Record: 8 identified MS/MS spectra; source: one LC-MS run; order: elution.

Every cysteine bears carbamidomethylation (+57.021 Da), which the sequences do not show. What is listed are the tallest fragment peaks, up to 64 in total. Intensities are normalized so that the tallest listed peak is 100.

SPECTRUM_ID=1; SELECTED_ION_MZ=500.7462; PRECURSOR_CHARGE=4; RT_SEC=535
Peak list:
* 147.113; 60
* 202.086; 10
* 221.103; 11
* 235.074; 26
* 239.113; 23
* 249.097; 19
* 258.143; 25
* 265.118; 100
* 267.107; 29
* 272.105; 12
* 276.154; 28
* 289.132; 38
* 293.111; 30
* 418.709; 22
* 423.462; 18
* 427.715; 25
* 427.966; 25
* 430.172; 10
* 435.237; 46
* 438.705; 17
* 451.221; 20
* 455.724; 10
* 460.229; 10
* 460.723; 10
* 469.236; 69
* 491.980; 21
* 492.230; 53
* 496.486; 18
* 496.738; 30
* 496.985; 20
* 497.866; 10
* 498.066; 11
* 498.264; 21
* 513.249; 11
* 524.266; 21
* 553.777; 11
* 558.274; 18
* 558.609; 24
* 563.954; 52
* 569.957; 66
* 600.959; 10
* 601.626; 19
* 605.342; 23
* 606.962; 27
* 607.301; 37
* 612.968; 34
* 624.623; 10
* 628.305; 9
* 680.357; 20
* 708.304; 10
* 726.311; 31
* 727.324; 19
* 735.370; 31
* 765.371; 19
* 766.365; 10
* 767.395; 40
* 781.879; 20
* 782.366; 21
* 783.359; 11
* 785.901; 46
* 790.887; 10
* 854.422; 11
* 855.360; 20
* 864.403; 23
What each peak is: 147.113 y1; 265.118 a2; 293.111 b2; 427.715 b7-H2O++; 430.172 b3; 435.237 y3; 438.705 y7-H2O++; 496.486 prec-NH3++++; 496.738 prec-NH3++++ M+1; 496.985 prec-NH3++++ M+2; 524.266 y13+++; 553.777 b9++; 569.957 y14+++; 605.342 y5; 612.968 y15+++; 735.370 y12++; 765.371 y6; 783.359 b13++; 785.901 y13++; 854.422 y14++
Best match: YEHTGKRPHECGICKK (confident, 99%)
Precursor mass error: +2.0 ppm; Cleavages seen: 9 of 15; Source protein: Zinc finger E-box-binding homeobox 1 (ZEB1, P37275)

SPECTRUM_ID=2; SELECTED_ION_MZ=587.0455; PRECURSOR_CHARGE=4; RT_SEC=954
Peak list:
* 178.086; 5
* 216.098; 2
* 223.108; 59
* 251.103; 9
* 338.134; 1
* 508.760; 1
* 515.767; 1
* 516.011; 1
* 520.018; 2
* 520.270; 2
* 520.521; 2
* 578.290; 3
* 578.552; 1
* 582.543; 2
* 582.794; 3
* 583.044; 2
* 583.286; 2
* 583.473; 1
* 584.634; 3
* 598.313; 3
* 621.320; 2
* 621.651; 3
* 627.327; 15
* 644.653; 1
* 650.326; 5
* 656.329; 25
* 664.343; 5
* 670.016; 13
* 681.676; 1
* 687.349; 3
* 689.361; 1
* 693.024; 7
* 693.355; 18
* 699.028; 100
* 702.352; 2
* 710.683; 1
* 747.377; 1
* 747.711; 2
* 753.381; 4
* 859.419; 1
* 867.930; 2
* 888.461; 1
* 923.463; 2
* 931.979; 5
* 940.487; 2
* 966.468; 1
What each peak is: 216.098 int SQ; 223.108 a2; 251.103 b2; 338.134 b3; 582.543 prec-H2O++++; 582.794 prec-NH3++++; 583.044 prec-NH3++++ M+1; 583.286 b14+++; 598.313 y14+++; 627.327 y15+++; 670.016 y16+++; 699.028 y17+++; 753.381 y18+++; 888.461 y14-NH3++; 931.979 y15-NH3++; 940.487 y15++
Best match: SYSQSSNLFRHQRRHNAEK (probable, 90%)
Precursor mass error: -0.2 ppm; Cleavages seen: 6 of 18; Source protein: Zinc finger protein 24 (ZNF24, P17028)

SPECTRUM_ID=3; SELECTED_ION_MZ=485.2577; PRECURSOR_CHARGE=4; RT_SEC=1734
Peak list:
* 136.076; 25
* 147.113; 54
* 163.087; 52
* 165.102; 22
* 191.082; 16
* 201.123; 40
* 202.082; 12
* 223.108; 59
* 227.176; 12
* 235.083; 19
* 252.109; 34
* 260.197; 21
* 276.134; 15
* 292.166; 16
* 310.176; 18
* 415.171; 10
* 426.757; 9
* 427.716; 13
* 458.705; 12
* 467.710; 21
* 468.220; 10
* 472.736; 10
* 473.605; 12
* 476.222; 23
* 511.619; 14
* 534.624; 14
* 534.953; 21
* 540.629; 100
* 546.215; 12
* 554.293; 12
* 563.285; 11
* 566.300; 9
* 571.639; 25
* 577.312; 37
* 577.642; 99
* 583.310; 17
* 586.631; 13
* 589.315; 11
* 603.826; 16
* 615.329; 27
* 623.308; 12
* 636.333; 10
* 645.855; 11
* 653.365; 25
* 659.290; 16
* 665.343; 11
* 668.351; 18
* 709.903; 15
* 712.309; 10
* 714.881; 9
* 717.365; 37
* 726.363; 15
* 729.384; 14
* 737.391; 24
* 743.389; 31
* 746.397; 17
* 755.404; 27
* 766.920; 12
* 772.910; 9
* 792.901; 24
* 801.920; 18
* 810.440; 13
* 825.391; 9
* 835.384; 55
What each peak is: 147.113 y1; 163.087 a1; 191.082 b1; 473.605 y12+++; 511.619 y13+++; 540.629 y14+++; 554.293 y9++; 583.310 y15+++; 603.826 y10++; 653.365 y11++; 709.903 y12++; 766.920 y13++; 801.920 y14-NH3++; 810.440 y14++
Best match: (carb)-FQSNLVVHRRSHTGEK (confident, 99%)
Precursor mass error: +1.9 ppm; Cleavages seen: 8 of 15; Source protein: BCL11 transcription factor A (BCL11A, Q9H165)

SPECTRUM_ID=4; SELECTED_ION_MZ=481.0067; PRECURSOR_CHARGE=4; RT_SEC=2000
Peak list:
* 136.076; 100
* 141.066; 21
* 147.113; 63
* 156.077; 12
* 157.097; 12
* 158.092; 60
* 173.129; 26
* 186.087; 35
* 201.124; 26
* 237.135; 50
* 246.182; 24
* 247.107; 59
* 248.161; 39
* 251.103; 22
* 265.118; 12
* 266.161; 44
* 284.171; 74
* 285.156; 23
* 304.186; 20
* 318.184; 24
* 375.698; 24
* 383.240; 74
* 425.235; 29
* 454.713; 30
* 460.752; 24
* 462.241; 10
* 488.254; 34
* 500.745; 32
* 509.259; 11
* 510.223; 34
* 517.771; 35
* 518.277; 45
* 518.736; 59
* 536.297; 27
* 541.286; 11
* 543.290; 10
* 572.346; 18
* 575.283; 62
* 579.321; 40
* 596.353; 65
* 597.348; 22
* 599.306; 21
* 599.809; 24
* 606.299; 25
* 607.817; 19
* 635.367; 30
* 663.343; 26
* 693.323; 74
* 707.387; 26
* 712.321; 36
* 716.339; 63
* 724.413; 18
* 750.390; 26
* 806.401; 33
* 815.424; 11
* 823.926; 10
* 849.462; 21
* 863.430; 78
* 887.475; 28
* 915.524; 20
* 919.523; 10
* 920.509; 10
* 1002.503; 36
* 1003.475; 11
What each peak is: 136.076 immonium Y; 147.113 y1; 158.092 a2; 186.087 b2; 266.161 y2-H2O; 284.171 y2; 285.156 b3; 383.240 y3; 509.259 b9-NH3++; 517.771 b9++; 518.277 b9++ M+1; 536.297 int IRHE; 579.321 y14+++; 596.353 y5; 599.306 b10++; 599.809 b10++ M+1; 663.343 b11++; 707.387 y6-NH3; 724.413 y6; 887.475 y7; 919.523 b8; 1002.503 y8
Best match: NAVIRHEVN(deam)YQNVVHK (confident, 98%)
Precursor mass error: +0.6 ppm; Cleavages seen: 9 of 15; Source protein: Zinc finger MYM-type protein 4 (ZMYM4, Q5VZL5)

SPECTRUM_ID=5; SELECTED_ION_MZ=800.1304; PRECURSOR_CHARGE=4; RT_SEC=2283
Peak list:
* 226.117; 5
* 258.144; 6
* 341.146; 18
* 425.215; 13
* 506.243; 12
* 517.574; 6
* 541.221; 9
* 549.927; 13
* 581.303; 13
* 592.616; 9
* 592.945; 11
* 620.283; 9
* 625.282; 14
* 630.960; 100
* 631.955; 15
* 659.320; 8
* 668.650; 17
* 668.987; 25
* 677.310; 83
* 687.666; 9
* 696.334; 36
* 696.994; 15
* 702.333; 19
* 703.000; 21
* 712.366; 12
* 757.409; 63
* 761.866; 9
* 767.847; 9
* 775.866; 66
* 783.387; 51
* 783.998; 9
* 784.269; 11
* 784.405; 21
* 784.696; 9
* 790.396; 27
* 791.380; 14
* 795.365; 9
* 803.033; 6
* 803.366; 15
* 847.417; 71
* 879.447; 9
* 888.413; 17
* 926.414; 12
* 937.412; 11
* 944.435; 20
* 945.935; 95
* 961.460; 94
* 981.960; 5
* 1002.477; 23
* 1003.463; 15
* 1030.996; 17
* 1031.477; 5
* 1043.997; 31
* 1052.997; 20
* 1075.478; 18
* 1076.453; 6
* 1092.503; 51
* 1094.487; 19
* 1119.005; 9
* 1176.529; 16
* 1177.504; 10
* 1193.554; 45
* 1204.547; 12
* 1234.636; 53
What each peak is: 226.117 int PQ; 258.144 y2-H2O; 341.146 int PQD; 425.215 b7++; 506.243 y4; 517.574 b13+++; 549.927 b14+++; 592.616 b15+++; 620.283 y5; 630.960 b16+++; 668.650 b17+++; 668.987 b17+++ M+1; 677.310 y6; 702.333 b18+++; 712.366 b6; 775.866 b13++; 790.396 y7; 795.365 prec-H2O++++; 803.033 b21+++; 803.366 b21+++ M+1; 847.417 y8; 888.413 b15++; 937.412 b16-NH3++; 944.435 y9-NH3; 945.935 b16++; 961.460 y9; 1002.477 b17++; 1043.997 b18-H2O++; 1052.997 b18++; 1075.478 y10-NH3; 1092.503 y10; 1176.529 y11-NH3; 1193.554 y11
Best match: GRQLQEHAQRCGEPQDLTMNGLGNTEEK with an M+1 precursor (probable, 90%)
Cleavages seen: 14 of 27; Source protein: Zinc finger and BTB domain-containing protein 1 (ZBTB1, Q9Y2K1)

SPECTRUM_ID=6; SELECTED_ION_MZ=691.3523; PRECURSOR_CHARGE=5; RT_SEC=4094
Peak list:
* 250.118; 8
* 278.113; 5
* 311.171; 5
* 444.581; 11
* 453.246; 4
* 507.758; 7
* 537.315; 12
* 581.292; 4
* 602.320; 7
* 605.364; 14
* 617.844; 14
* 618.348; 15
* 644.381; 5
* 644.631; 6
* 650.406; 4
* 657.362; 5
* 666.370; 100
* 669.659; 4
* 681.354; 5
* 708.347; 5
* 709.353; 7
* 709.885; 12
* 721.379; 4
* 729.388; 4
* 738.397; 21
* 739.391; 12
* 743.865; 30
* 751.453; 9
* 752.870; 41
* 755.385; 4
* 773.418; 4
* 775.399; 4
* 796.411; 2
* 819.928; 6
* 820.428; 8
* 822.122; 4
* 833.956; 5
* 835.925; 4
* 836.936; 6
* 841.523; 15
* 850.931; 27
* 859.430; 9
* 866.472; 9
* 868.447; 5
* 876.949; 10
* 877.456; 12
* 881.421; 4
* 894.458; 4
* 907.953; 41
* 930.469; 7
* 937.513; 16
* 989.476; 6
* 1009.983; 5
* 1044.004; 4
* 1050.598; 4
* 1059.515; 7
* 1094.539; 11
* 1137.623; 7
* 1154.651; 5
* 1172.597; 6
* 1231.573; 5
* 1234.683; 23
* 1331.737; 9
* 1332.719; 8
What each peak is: 250.118 int NY-CO; 278.113 int NY; 311.171 b4-H2O; 444.581 y12+++; 453.246 b6-H2O; 537.315 y4; 581.292 int PPSIAD; 617.844 y11++; 618.348 y11++ M+1; 650.406 y5; 657.362 y12-H2O++; 666.370 y12++; 709.353 b14++; 709.885 y13++; 729.388 y14-H2O++; 738.397 y14++; 743.865 b15-H2O++; 751.453 y6; 752.870 b15++; 819.928 y15++; 820.428 y15++ M+1; 850.931 b17++; 866.472 y7; 876.949 y16++; 877.456 y16++ M+1; 881.421 b9; 907.953 b18++; 937.513 y8; 989.476 b19++; 1050.598 y9; 1137.623 y10; 1234.683 y11; 1331.737 y12
Best match: GSALAALHCGRPPESPVNYGSPPSIADTLFSRK (confident, 99%)
Precursor mass error: -1.6 ppm; Cleavages seen: 16 of 32; Source protein: PH-interacting protein (PHIP, Q8WWQ0)

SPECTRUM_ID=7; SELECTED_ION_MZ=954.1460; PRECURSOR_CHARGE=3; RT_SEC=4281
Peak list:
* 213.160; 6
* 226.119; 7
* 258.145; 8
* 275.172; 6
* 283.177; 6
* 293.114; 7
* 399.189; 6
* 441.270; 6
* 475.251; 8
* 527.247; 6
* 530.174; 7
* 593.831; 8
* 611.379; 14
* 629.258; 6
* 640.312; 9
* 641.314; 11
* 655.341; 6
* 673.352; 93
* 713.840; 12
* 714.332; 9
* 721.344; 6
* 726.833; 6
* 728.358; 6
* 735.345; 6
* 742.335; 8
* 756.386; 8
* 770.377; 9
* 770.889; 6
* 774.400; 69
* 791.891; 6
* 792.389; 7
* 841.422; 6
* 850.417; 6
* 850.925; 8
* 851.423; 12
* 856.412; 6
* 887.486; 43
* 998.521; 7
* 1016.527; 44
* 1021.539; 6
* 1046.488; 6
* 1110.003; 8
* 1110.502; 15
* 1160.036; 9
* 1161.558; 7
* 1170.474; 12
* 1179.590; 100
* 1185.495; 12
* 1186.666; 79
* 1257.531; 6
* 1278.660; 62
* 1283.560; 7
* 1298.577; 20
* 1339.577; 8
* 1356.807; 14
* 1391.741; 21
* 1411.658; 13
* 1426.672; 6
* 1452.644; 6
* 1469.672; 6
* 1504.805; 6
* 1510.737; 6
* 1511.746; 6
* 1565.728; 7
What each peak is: 213.160 int VL; 258.145 y2-NH3; 275.172 y2; 283.177 b2-NH3; 293.114 int YE; 399.189 int PTAE; 441.270 int DVLI; 475.251 y4; 527.247 int PTAEQ; 530.174 int PSDDD; 629.258 b11++; 655.341 y6-H2O; 673.352 y6; 726.833 b13-NH3++; 728.358 b6; 735.345 b13++; 756.386 y7-H2O; 774.400 y7; 791.891 b14++; 792.389 b14++ M+1; 841.422 b15++; 887.486 y8; 998.521 y9-H2O; 1016.527 y9; 1179.590 y10; 1257.531 b11; 1278.660 y11; 1339.577 b12-NH3; 1391.741 y12; 1452.644 b13-NH3; 1469.672 b13; 1565.728 b14-NH3
Best match: (carb)-KKPEDSPSDDDVLIVYELTPTAEQK (confident, 99%)
Precursor mass error: +4.8 ppm; Cleavages seen: 11 of 24; Source protein: E3 SUMO-protein ligase RanBP2 (RANBP2, P49792)

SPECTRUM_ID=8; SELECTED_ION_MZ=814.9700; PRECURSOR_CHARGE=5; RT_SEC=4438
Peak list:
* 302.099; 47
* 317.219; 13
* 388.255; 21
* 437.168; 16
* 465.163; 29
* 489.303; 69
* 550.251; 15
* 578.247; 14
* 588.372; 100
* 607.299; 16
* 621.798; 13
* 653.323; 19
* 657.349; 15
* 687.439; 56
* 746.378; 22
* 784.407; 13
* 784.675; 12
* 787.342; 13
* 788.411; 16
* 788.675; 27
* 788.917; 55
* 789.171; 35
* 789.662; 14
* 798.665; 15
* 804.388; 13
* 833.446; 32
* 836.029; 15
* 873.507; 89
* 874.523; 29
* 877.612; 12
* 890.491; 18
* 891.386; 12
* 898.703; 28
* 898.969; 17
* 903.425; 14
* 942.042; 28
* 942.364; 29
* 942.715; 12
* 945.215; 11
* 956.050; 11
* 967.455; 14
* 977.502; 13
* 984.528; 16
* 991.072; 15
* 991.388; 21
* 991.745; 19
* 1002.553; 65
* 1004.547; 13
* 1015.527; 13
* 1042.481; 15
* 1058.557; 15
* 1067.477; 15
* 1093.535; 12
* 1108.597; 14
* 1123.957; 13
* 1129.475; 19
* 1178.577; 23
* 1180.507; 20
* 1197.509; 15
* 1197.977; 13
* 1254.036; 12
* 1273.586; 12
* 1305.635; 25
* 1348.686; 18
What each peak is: 302.099 b3; 317.219 y3; 388.255 y4; 437.168 a4; 465.163 b4; 489.303 y5; 550.251 a5; 578.247 b5; 588.372 y6; 687.439 y7; 873.507 y9; 898.703 b22+++; 1002.553 y10
Best match: N(deam)GEYLCTLDYQRMYGTRCHGCGEFVEGEVVTALGK (probable, 90%)
Precursor mass error: +1.7 ppm; Cleavages seen: 11 of 34; Source protein: Actin-binding LIM protein 1 (ABLIM1, O14639)

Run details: Organism: Homo sapiens. Enzyme used for proteolysis: trypsin. Spectra were acquired by HCD fragmentation.